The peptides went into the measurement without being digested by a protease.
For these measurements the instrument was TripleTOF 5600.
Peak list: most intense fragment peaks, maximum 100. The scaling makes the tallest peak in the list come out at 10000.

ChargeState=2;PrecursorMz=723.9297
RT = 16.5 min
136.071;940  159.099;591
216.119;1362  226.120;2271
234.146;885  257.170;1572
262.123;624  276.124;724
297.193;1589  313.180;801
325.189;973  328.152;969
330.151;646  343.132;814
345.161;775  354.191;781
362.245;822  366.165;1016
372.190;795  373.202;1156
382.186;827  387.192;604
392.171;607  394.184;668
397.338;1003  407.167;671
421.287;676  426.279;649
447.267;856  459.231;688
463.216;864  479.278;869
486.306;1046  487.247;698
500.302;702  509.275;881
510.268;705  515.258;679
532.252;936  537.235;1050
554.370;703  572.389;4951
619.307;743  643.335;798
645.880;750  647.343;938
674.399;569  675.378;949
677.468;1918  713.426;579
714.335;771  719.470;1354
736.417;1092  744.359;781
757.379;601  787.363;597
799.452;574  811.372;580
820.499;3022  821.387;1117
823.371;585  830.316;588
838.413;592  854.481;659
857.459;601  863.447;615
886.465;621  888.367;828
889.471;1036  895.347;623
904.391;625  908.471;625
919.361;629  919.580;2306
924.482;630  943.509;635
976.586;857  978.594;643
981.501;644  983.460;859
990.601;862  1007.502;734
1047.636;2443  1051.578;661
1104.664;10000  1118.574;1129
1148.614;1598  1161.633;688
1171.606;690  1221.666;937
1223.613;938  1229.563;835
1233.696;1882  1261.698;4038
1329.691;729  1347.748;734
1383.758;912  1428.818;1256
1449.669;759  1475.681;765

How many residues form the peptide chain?
15 amino acid residues.

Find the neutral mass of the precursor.
That works out to 1445.845 Da: (m/z − 1.00728) × 2.

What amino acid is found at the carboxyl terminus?
Lysine [K].

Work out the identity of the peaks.
234.146 -> y(2) +SK | 362.245 -> y(3) +K | 572.389 -> y(5) +PL | 719.470 -> y(6) +F | 820.499 -> y(7) +T | 919.580 -> y(8) +V | 990.601 -> y(9) +A | 1047.636 -> y(10) +G | 1104.664 -> y(11) +G | 645.880 -> y(13)(2+) +SV | 1347.748 -> y(14) +G | 674.399 -> y(14)(2+) | 554.370 -> y(5)-H2O | 226.120 -> b(3)-H2O | 325.189 -> b(4)-H2O | 510.268 -> b(7)-H2O | 857.459 -> b(10)-H2O | 426.279 -> int PLKS

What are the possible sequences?
VGSVGGAVTFPLKSK, confident, 99%

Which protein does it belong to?
SLAM family member 7 (SLAMF7, Q9NQ25), residues 30 to 44.

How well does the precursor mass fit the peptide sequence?
The theoretical m/z is 723.9194, which gives an error of +14.3 ppm.

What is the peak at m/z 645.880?
mz=645.880; ion=y(13)(2+); description=the last 13 residues (SVGGAVTFPLKSK), charge 2+